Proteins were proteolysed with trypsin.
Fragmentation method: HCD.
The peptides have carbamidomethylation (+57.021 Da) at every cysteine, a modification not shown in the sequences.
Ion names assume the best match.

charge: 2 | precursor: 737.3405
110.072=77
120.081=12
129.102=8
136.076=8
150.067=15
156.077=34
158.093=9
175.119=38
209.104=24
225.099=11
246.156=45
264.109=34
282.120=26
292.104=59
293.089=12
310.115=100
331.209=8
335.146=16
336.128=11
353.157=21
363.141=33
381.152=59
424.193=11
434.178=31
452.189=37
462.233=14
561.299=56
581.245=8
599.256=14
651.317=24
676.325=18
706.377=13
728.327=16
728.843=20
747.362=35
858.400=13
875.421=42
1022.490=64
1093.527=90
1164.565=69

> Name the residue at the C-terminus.
Arginine, i.e. R.

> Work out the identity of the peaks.
110.072: H immonium; 120.081: F immonium; 158.093: y1-NH3; 175.119: y1; 209.104: internal-HA; 246.156: y2; 282.120: a3; 292.104: b3-H2O; 293.089: b3-NH3; 310.115: b3; 353.157: a4; 363.141: b4-H2O; 381.152: b4; 424.193: a5; 434.178: b5-H2O; 452.189: b5; 462.233: y4; 561.299: y5; 581.245: b6-H2O; 599.256: b6; 651.317: y12++; 676.325: y6; 728.327: precursor-H2O++; 747.362: y7; 858.400: y8-NH3; 875.421: y8; 1022.490: y9; 1093.527: y10; 1164.565: y11

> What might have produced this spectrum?
GN(deam)HAAFQADVSEAR
How sure: 99%

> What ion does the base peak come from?
The ion observed at m/z 310.115 is b3. It represents the first 3 residues (GNH), charge 1+.

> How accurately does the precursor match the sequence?
Using the theoretical m/z of 737.3395, one obtains an error of +1.4 ppm.

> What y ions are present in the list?
y1, y2, y4, y5, y6, y7, y8, y9, y10, y11 and y12.

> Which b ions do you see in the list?
b3, b4, b5 and b6.